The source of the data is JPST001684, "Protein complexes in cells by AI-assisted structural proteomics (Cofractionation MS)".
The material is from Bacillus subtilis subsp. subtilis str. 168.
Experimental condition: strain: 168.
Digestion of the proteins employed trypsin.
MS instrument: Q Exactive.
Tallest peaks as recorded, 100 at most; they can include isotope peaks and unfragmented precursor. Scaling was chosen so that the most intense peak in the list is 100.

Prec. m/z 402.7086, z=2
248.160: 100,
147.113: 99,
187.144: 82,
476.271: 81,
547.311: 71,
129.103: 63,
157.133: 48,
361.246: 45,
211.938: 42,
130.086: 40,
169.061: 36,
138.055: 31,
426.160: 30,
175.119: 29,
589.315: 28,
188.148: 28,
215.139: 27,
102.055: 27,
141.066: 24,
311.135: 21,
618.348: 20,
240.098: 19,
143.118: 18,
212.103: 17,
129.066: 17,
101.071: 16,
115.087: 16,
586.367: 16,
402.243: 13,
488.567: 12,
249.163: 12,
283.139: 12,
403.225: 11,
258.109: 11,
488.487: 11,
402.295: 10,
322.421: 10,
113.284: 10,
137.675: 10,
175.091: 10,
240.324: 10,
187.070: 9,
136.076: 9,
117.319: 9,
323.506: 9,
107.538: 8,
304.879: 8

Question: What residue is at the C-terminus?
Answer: That is lysine (K).

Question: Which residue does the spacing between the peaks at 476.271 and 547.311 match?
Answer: The residue matching the gap of 71.040 is alanine (A), residue mass 71.037.

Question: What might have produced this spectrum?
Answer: EGAADITK, probability 0.99

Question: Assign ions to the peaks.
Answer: 101.07 [internal GA-CO]; 102.06 [a1]; 129.07 [internal GA]; 129.10 [y1-H2O]; 130.09 [y1-NH3]; 147.11 [y1]; 169.06 [b2-H2O]; 187.07 [b2]; 187.14 [internal IT-CO]; 188.15 [internal IT-CO isotope]; 215.14 [internal IT]; 240.10 [b3-H2O]; 248.16 [y2]; 249.16 [y2 isotope]; 258.11 [b3]; 311.14 [b4-H2O]; 361.25 [y3]; 426.16 [b5-H2O]; 476.27 [y4]; 547.31 [y5]; 618.35 [y6]

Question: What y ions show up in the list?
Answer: y1, y2, y3, y4, y5 and y6.